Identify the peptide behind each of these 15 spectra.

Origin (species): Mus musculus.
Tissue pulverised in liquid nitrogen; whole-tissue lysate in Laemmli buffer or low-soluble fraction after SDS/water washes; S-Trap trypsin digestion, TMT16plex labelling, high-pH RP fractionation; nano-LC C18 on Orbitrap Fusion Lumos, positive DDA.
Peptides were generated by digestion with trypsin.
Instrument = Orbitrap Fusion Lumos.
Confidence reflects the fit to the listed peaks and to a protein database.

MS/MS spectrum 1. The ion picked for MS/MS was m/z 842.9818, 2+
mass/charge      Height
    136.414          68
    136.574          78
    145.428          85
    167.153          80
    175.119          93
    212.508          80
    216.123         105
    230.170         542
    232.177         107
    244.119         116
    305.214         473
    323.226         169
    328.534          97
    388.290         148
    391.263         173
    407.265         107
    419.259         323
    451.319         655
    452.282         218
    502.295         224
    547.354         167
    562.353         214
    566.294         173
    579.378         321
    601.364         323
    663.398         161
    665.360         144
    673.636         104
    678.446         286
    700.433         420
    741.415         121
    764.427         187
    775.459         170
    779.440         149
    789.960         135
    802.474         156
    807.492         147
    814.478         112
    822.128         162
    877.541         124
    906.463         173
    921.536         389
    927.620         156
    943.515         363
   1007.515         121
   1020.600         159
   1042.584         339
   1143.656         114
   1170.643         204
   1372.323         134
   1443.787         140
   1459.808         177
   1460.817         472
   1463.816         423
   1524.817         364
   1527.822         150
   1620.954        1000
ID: [TMTpro]-NM[Oxidation]VVNEVQK[TMTpro]
Probability correct: 99%
Lower-ranked matches: none
Error: +0.9 ppm
Residues the ladder does not order: none
Annotated peaks: y1+ = 451.32; intact tag = 305.21; b4-CH4SO+ = 700.43; y5+ = 921.54; b6-CH4SO+ = 943.52; b7-CH4SO+ = 1042.58; b1+ = 419.26; b3-CH4SO+ = 601.36; y2+ = 579.38; y3+ = 678.45; y6-NH3++ = 502.30; y2-NH3+ = 562.35; b8-CH4SO+ = 1170.64; b4+ = 764.43; a1+ = 391.26; b2+ = 566.29; y6+ = 1020.60; y4+ = 807.49; b3+ = 665.36; b6+ = 1007.52; b5-CH4SO+ = 814.48

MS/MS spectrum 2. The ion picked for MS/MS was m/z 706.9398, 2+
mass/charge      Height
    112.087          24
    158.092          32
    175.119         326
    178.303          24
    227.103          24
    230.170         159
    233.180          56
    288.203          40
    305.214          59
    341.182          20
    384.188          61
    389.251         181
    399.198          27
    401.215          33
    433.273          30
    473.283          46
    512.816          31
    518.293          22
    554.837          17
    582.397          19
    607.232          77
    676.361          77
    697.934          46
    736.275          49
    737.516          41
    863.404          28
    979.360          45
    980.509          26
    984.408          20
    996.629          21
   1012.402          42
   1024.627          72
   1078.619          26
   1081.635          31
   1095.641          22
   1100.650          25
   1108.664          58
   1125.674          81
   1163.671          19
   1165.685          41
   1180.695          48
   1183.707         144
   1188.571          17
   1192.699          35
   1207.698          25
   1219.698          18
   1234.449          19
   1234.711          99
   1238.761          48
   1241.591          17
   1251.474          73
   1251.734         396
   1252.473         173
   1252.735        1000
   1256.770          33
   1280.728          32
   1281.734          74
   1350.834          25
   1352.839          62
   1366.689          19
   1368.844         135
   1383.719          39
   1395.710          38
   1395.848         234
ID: [TMTpro]-K[TMTpro]GTETLR
Probability correct: 99%
Lower-ranked matches: none
Error: +0.5 ppm
Residues the ladder does not order: G2-T3
Annotated peaks: y1+ = 175.12; y3+ = 389.25; b5+ = 1125.67; y6+ = 676.36; b4+ = 1024.63; intact tag = 305.21; b6+ = 1238.76; precursor-H2O++ = 697.93; b1+ = 737.52; y2+ = 288.20; y1-NH3+ = 158.09; b4++ = 512.82; immonium R-NH3 = 112.09; y4+ = 518.29; a4+ = 996.63

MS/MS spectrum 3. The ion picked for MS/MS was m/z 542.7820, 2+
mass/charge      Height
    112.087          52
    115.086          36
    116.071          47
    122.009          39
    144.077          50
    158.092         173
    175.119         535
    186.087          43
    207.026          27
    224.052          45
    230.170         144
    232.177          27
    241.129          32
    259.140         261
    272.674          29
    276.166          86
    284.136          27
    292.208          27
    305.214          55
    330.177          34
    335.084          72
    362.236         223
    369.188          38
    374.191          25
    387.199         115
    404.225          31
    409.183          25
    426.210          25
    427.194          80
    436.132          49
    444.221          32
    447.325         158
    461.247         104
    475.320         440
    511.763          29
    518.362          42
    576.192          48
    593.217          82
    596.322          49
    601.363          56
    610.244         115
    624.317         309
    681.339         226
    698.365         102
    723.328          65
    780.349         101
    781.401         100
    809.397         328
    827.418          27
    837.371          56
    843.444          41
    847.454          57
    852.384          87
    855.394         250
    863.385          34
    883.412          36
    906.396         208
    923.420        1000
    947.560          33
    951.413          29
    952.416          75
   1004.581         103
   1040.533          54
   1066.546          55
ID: [+304.2071]-GIC[+45.9877]GQTR
Probability correct: 90%
Lower-ranked matches: none
Annotated peaks: y1+ = 175.12; b2+ = 475.32; b5+ = 809.40; b3+ = 624.32; y2-NH3+ = 259.14; b4+ = 681.34; b1+ = 362.24; y1-NH3+ = 158.09; a2+ = 447.33; y3-NH3+ = 387.20; y5+ = 610.24; y4+ = 461.25; a5+ = 781.40; y2+ = 276.17; y5-NH3+ = 593.22; int(C[+45.9877]GQ) = 335.08; y6+ = 723.33; intact tag = 305.21; immonium R-NH3 = 112.09; int(C[+45.9877]GQT) = 436.13; a3+ = 596.32; int(GQ) = 186.09; y4-NH3+ = 444.22; y3+ = 404.23; int(C[+45.9877]G) = 207.03

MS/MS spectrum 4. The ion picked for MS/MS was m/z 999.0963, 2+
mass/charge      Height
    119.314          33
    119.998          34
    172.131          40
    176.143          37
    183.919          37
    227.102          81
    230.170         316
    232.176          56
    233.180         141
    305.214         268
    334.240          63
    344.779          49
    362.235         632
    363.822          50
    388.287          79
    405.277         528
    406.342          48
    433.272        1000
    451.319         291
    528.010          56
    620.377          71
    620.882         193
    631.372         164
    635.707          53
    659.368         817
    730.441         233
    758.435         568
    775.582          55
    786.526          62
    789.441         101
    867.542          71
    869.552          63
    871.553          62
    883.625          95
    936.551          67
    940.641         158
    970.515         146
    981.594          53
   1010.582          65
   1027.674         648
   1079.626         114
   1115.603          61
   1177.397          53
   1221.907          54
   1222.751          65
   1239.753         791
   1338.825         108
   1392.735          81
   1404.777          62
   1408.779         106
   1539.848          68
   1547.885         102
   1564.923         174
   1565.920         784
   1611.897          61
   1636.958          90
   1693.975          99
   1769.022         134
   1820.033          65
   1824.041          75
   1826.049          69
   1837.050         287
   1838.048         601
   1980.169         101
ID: [TMTpro]-GAPEVPDSGK[TMTpro]K[TMTpro]
Probability correct: 99%
Lower-ranked matches: none
Error: +0.3 ppm
Residues the ladder does not order: P3-E4, P6-D7
Annotated peaks: b2+ = 433.27; b4+ = 659.37; y6+ = 1239.75; y4+ = 1027.67; b1+ = 362.24; b5+ = 758.44; a2+ = 405.28; y1+ = 451.32; intact tag = 305.21; a5+ = 730.44; y9+ = 1564.92; a4+ = 631.37; y3+ = 940.64; b7+ = 970.52; y7+ = 1338.83; y9-NH3+ = 1547.89; int(PDSGK[TMTpro]) = 789.44; y2+ = 883.63; int(PE) = 227.10; y6++ = 620.38; a1+ = 334.24

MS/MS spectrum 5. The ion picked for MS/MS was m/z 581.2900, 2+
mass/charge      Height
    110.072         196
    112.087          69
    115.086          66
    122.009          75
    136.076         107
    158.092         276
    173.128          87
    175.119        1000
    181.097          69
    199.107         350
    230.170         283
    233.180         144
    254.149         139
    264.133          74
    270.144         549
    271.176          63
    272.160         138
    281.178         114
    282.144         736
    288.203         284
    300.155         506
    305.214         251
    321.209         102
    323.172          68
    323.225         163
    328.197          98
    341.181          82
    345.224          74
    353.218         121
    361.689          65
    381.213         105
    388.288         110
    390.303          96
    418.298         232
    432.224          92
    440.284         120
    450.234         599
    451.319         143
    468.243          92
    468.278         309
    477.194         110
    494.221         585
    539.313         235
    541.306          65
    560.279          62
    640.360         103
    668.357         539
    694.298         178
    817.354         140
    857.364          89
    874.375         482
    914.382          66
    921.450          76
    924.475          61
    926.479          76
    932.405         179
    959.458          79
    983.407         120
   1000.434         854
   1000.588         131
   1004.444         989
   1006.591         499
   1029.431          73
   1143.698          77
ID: [+304.2071]-YAEC[+45.9877]GLR
Probability correct: 90%
Lower-ranked matches: none
Annotated peaks: y1+ = 175.12; y4+ = 494.22; b3+ = 668.36; b5+ = 874.38; b1+ = 468.28; y2+ = 288.20; y1-NH3+ = 158.09; intact tag = 305.21; b2+ = 539.31; y6+ = 694.30; b4+ = 817.35; a1+ = 440.28; y4-NH3+ = 477.19; immonium Y = 136.08; a3+ = 640.36; y3-NH3+ = 328.20; y3+ = 345.22; immonium R-NH3 = 112.09; y2-NH3+ = 271.18

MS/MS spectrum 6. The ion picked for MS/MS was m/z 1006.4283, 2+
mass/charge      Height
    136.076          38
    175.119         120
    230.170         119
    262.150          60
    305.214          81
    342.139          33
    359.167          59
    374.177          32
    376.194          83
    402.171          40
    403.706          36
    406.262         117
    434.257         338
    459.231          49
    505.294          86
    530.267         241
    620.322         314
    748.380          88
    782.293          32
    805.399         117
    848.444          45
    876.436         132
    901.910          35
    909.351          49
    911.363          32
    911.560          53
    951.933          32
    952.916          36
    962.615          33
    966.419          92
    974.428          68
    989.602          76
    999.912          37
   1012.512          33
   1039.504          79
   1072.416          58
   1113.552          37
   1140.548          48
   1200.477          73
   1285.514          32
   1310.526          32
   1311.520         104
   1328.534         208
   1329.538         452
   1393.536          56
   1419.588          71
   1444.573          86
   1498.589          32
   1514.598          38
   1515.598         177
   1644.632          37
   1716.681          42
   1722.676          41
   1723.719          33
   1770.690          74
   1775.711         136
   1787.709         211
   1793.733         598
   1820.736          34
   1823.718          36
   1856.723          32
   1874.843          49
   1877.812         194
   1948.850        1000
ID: [+304.2071]-EADQGAYTC[+45.9877]EAM[+15.9949]NSR
Probability correct: 90%
Lower-ranked matches: none
Annotated peaks: b1+ = 434.26; b3+ = 620.32; y5-CH4SO+ = 530.27; y12-CH4SO+ = 1328.53; b6+ = 876.44; y1+ = 175.12; a1+ = 406.26; b5+ = 805.40; b4+ = 748.38; b2+ = 505.29; y3+ = 376.19; intact tag = 305.21; b7+ = 1039.50; y11-CH4SO+ = 1200.48; precursor-CH4SO++ = 974.43; y2+ = 262.15; y3-NH3+ = 359.17; y9-CH4SO+ = 1072.42; y4-CH4SO+ = 459.23; y8-CH4SO+ = 909.35; b8+ = 1140.55; a6+ = 848.44; y14-CH4SO+ = 1514.60; immonium Y = 136.08

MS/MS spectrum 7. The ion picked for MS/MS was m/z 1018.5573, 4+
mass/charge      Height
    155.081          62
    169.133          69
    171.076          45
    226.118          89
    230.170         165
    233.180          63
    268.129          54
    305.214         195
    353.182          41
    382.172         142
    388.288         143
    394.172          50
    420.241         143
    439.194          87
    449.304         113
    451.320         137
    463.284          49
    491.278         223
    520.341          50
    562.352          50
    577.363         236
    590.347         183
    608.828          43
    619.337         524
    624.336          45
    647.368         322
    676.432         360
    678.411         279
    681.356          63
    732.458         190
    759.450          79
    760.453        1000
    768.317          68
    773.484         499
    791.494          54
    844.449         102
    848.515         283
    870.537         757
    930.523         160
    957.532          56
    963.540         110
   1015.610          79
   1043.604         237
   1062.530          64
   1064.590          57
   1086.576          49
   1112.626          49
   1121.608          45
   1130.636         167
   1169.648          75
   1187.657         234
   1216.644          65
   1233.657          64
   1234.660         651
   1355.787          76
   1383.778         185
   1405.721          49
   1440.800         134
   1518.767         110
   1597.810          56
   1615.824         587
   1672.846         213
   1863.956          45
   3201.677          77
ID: [TMTpro]-DAQPQLEEADDDLDSK[TMTpro]LNYK[TMTpro]PPPQK[TMTpro]
Probability correct: 90%
Lower-ranked matches: none
Error: +1.1 ppm
Residues the ladder does not order: P4-Q5, E8-K20, P23-Q24
Annotated peaks: y5+ = 870.54; b3+ = 619.34; y4+ = 773.48; y3+ = 676.43; b2+ = 491.28; intact tag = 305.21; b1+ = 420.24; y1+ = 451.32; b5+ = 844.45; b20+ = 3201.68; b6+ = 957.53; y2-NH3+ = 562.35; b7+ = 1086.58; a2+ = 463.28

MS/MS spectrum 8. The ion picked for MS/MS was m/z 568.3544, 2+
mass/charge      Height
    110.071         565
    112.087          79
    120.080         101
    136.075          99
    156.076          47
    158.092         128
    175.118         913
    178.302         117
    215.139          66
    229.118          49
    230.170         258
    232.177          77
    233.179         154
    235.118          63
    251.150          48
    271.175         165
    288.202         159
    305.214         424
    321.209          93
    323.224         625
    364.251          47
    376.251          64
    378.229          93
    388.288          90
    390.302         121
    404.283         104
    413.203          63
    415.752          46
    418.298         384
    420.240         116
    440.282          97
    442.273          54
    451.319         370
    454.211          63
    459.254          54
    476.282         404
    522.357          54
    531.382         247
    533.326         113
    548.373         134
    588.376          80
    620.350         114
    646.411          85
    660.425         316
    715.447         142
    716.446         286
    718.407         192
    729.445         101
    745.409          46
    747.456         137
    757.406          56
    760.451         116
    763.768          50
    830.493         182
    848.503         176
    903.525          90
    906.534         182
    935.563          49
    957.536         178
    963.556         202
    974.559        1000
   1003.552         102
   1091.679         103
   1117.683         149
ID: [TMTpro]-LLESTLR
Probability correct: 99%
Lower-ranked matches: none
Error: +0.8 ppm
Residues the ladder does not order: none
Annotated peaks: y1+ = 175.12; intact tag = 305.21; y4+ = 476.28; b1+ = 418.30; b3+ = 660.43; b2+ = 531.38; y6+ = 718.41; b5-H2O+ = 830.49; b5+ = 848.50; y2-NH3+ = 271.18; y2+ = 288.20; b4+ = 747.46; y1-NH3+ = 158.09; a1+ = 390.30; b4-H2O+ = 729.45; immonium R-NH3 = 112.09; y4-NH3+ = 459.25

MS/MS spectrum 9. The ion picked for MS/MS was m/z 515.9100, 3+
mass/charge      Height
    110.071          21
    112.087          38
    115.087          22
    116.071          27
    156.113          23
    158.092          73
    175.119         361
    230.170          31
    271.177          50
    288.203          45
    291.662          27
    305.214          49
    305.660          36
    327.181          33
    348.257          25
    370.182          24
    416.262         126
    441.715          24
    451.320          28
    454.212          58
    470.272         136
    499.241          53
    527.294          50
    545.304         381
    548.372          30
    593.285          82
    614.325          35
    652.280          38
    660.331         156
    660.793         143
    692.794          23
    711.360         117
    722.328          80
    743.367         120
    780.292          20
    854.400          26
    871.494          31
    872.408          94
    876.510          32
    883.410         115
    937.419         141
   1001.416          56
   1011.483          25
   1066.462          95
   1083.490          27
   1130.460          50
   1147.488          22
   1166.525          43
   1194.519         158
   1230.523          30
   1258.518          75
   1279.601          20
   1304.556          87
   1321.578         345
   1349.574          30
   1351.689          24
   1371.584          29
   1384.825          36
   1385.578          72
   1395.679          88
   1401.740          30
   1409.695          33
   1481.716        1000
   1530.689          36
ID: [+304.2071]-C[+45.9877]REM[+15.9949]DEQIR
Probability correct: 90%
Lower-ranked matches: none
Annotated peaks: y4+ = 545.30; y1+ = 175.12; b7-CH4SO+ = 1194.52; y5+ = 660.33; b5-CH4SO+ = 937.42; y3+ = 416.26; y6-CH4SO+ = 743.37; a3+ = 711.36; b6-CH4SO+ = 1066.46; y7-CH4SO+ = 872.41; b2-NH3+ = 593.29; b3-NH3+ = 722.33; b7+ = 1258.52; y1-NH3+ = 158.09; b1+ = 454.21; b5+ = 1001.42; y4-H2O+ = 527.29; b6+ = 1130.46; y2-NH3+ = 271.18; intact tag = 305.21; y2+ = 288.20; immonium R-NH3 = 112.09; b2++ = 305.66; a7+ = 1230.52; b3++ = 370.18

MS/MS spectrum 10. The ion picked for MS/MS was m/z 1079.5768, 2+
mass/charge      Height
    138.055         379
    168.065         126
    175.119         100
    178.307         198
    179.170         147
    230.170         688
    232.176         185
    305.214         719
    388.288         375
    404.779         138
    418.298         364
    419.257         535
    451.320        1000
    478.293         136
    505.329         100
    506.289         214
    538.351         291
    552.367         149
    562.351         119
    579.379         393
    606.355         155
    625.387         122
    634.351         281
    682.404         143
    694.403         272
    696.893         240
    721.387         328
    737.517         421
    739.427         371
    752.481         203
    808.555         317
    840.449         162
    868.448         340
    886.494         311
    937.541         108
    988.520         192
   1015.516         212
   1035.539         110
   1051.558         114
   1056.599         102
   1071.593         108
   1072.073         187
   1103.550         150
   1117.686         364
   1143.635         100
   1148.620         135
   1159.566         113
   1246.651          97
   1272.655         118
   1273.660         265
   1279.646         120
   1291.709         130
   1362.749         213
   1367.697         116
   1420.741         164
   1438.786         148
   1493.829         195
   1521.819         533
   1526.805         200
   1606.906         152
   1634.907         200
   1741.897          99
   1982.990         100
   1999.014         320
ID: [TMTpro]-NSQSFFSGLFGGSSK[TMTpro]
Probability correct: 99%
Lower-ranked matches: none
Error: +1.8 ppm
Residues the ladder does not order: none
Annotated peaks: y1+ = 451.32; intact tag = 305.21; b1+ = 419.26; y5+ = 739.43; b5+ = 868.45; b4+ = 721.39; y6+ = 886.49; y2+ = 538.35; b3+ = 634.35; b2+ = 506.29; b6+ = 1015.52; y11-NH3+ = 1420.74; a5+ = 840.45; a3+ = 606.36; y4+ = 682.40; a2+ = 478.29; y3+ = 625.39; b9+ = 1272.66; b8+ = 1159.57; y8+ = 1056.60; y9+ = 1143.64

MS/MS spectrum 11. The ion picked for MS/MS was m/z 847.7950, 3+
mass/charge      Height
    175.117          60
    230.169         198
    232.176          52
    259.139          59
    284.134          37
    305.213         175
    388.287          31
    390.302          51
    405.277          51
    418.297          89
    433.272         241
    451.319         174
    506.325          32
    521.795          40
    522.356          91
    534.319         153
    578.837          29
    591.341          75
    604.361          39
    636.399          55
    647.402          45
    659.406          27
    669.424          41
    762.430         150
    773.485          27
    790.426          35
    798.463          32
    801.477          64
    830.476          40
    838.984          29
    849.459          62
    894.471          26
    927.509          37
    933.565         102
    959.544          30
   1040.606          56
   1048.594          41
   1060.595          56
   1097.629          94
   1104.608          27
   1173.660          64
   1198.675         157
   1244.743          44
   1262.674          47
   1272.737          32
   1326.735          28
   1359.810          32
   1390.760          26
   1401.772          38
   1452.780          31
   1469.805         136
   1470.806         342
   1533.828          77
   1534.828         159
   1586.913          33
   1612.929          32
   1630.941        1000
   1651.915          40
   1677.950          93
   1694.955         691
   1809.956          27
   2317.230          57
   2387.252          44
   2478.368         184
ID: [TMTpro]-LGEGEGSM[Oxidation]TK[TMTpro]EEFAK[TMTpro]
Probability correct: 99%
Lower-ranked matches: none
Error: +0.7 ppm
Residues the ladder does not order: G2-E3, G4-E5, G6-T9
Annotated peaks: intact tag = 305.21; y1+ = 451.32; a5+ = 762.43; y2+ = 522.36; b1+ = 418.30; a1+ = 390.30; y3+ = 669.42; b3+ = 604.36; y5+ = 927.51; b5+ = 790.43; y6+ = 1359.81; y4+ = 798.46

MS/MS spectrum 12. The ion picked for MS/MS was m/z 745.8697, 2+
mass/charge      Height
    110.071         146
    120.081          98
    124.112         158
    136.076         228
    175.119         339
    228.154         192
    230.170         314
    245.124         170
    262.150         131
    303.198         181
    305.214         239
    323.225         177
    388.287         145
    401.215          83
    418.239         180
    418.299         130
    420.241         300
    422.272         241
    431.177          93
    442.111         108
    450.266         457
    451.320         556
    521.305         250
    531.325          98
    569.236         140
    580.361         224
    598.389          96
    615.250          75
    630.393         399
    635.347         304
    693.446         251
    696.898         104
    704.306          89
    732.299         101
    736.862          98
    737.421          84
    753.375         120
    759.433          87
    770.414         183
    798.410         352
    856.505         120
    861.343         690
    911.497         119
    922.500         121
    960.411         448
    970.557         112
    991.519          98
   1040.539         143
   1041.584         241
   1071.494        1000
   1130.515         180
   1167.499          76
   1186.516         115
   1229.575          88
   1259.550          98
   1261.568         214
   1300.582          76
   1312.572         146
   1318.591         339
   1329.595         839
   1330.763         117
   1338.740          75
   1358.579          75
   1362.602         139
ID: [+304.2071]-DC[+45.9877]YEVLGVSR
Probability correct: 90%
Lower-ranked matches: none
Annotated peaks: y9+ = 1071.49; b4+ = 861.34; b5+ = 960.41; y6+ = 630.39; y1+ = 175.12; b1+ = 420.24; intact tag = 305.21; immonium Y = 136.08; b7+ = 1130.52; y4+ = 418.24; y2-NH3+ = 245.12; b2+ = 569.24; y2+ = 262.15; y8+ = 922.50; int(C[+45.9877]YE) = 442.11; b3+ = 732.30; y5+ = 531.33; precursor-H2O++ = 736.86; a3+ = 704.31; b8+ = 1229.58; y7+ = 759.43; y4-NH3+ = 401.22

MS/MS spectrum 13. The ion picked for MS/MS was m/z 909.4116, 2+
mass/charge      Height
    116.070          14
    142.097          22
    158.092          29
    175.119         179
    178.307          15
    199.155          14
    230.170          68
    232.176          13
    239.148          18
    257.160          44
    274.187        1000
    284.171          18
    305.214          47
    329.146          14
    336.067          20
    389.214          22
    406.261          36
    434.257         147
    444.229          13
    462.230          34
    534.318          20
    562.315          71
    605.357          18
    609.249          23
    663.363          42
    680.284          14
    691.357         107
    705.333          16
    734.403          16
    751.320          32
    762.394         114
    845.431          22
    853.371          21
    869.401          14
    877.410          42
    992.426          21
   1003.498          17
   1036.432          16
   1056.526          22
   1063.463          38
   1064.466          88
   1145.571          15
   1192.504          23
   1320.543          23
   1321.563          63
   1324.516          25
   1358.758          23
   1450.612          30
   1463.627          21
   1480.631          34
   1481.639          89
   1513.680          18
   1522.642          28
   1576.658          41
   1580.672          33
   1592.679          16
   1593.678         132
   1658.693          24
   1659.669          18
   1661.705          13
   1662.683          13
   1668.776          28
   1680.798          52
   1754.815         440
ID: [+304.2071]-EQEAM[+15.9949]GTAAC[+45.9877]ADVR
Probability correct: 90%
Lower-ranked matches: none
Annotated peaks: y2+ = 274.19; y1+ = 175.12; b1+ = 434.26; b4+ = 762.39; b3+ = 691.36; b2+ = 562.32; intact tag = 305.21; y2-NH3+ = 257.16; precursor-CH4SO++ = 877.41; a3+ = 663.36; y11-CH4SO+ = 1063.46; a1+ = 406.26; b12-CH4SO+ = 1480.63; y7+ = 751.32; y1-NH3+ = 158.09; y12-CH4SO+ = 1192.50; y5+ = 609.25; y3+ = 389.21; b5-CH4SO+ = 845.43; y10-CH4SO+ = 992.43; a2+ = 534.32; int(C[+45.9877]AD) = 336.07; b7-CH4SO+ = 1003.50; a4+ = 734.40; b9-CH4SO+ = 1145.57; int(QEA) = 329.15; y6+ = 680.28

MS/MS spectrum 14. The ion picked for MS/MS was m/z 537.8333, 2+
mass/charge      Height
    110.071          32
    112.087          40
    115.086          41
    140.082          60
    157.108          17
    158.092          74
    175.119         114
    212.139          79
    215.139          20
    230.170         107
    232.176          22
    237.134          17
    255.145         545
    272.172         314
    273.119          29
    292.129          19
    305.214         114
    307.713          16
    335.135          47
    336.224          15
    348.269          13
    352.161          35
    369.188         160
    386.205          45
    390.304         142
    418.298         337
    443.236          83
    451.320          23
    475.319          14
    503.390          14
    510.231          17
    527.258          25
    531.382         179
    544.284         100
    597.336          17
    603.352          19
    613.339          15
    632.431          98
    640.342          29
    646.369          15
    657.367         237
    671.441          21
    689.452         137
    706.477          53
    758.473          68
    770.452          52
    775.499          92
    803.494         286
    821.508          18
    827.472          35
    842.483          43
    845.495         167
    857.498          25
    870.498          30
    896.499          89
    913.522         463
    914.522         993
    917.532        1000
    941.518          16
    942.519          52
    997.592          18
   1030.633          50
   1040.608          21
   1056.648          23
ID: [TMTpro]-ILTGNPR
Probability correct: 99%
Lower-ranked matches: none
Error: +0.2 ppm
Residues the ladder does not order: none
Annotated peaks: y2-NH3+ = 255.15; b1+ = 418.30; y2+ = 272.17; b5+ = 803.49; y6+ = 657.37; b2+ = 531.38; y3-NH3+ = 369.19; a1+ = 390.30; b4+ = 689.45; y1+ = 175.12; intact tag = 305.21; y5+ = 544.28; b3+ = 632.43; a5+ = 775.50; y4+ = 443.24; y1-NH3+ = 158.09; int(LTGN) = 386.21; immonium R-NH3 = 112.09; y6-NH3+ = 640.34; int(TGN) = 273.12; y5-NH3+ = 527.26; b4-H2O+ = 671.44; int(LT) = 215.14; y1-H2O+ = 157.11; a2+ = 503.39

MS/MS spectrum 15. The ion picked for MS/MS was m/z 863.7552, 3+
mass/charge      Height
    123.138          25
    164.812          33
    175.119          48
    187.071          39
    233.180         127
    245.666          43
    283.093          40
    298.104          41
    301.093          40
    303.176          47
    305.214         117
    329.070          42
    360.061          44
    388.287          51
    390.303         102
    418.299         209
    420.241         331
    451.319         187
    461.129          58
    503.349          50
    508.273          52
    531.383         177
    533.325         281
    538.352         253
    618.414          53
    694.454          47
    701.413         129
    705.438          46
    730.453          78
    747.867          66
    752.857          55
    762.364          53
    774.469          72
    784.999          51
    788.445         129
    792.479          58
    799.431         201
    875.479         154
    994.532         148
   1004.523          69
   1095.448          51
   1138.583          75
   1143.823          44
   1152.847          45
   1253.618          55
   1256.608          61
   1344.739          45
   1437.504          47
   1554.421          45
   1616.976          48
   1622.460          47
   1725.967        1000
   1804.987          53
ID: [TMTpro]-IISSSSDGSNM[Oxidation]EGESSYSK[TMTpro]
Probability correct: 99%
Lower-ranked matches: none
Error: +1.1 ppm
Residues the ladder does not order: S6-D7, G8-S9, N10-G13
Annotated peaks: y2+ = 538.35; b1+ = 418.30; y1+ = 451.32; b2+ = 531.38; y5+ = 875.48; b7+ = 994.53; y3+ = 701.41; y4+ = 788.45; intact tag = 305.21; a1+ = 390.30; b9+ = 1138.58; b5-H2O+ = 774.47; y6+ = 1004.52; b5+ = 792.48; b3+ = 618.41